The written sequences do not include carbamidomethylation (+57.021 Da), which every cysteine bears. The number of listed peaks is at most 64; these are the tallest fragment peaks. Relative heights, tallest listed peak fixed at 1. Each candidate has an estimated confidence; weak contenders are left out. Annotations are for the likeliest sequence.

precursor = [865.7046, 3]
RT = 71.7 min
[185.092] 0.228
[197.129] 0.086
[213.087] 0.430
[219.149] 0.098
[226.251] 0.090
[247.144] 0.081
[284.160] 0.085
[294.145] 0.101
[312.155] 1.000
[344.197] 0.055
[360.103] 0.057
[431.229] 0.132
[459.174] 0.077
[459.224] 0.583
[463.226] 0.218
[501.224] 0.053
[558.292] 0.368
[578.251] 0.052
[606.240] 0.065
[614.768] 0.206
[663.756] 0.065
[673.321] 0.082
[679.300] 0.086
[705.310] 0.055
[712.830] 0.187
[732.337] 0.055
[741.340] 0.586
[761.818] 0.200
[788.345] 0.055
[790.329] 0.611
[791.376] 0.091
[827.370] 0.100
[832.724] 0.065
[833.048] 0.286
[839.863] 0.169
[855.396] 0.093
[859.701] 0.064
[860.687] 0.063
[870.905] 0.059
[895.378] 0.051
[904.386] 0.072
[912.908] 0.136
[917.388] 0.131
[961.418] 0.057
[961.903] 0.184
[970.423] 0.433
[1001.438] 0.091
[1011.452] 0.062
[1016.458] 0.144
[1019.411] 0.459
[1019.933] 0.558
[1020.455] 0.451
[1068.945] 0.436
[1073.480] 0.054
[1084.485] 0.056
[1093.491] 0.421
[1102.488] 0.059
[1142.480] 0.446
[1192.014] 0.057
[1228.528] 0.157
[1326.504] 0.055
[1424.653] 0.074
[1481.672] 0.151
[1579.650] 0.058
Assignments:
463.226: y4
578.251: y5 +D
679.300: y6 +T
1001.438: y9 +HGQ
501.224: y9^2
1102.488: y10 +T
1326.504: y12 +GS(+79.97)
663.756: y12^2
761.818: y14^2 +PV
1579.650: y15 +G
790.329: y15^2
839.863: y16^2 +V
904.386: y17^2 +E
961.903: y18^2 +D
1019.411: y19^2 +D
1068.945: y20^2 +V
1142.480: y21^2 +F
1192.014: y22^2 +V
213.087: b2 +DP
312.155: b3 +V
459.224: b4 +F
558.292: b5 +V
673.321: b6 +D
788.345: b7 +D
917.388: b8 +E
1016.458: b9 +V
1073.480: b10 +G
1084.485: y10-H2O
1228.528: y12-H3PO4
614.768: y12-H3PO4^2
1424.653: y14-H3PO4
712.830: y14-H3PO4^2
1481.672: y15-H3PO4
741.340: y15-H3PO4^2
855.396: y17-H3PO4^2
895.378: y17-H2O^2
912.908: y18-H3PO4^2
970.423: y19-H3PO4^2
1093.491: y21-H3PO4^2
294.145: b3-H2O
185.092: a2
284.160: a3
431.229: a4
833.048: p-H3PO4^3
859.701: p-H2O^3
197.129: internal-PV
219.149: internal-VF-CO
247.144: internal-VF
344.197: internal-PVF
360.103: internal-DDE
459.174: internal-VDDE
Call: DPVFVDDEVGPVGS(+79.97)THGQTDSSNR
Match confidence: medium
Close rivals: DPVFVDDEVGPVGST(+79.97)HGQTDSSNR [very low]
Source protein: Probable disease resistance protein At5g45490 (At5g45490, Q9FHI7)
Protein's organism: Arabidopsis thaliana

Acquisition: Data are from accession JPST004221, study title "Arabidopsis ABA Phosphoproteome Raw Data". In terms of species, the sample is from Arabidopsis thaliana. Recorded for this sample: strain: Col-0; genotype: wild type; material: root; treatment: abscisic acid (ABA); dose: 50 µM; time: 0 min; extract: phosphopeptide enrichment (HAMMOC). Enzymatic digestion was performed using trypsin. Instrument: Q Exactive; fragmentation: HCD.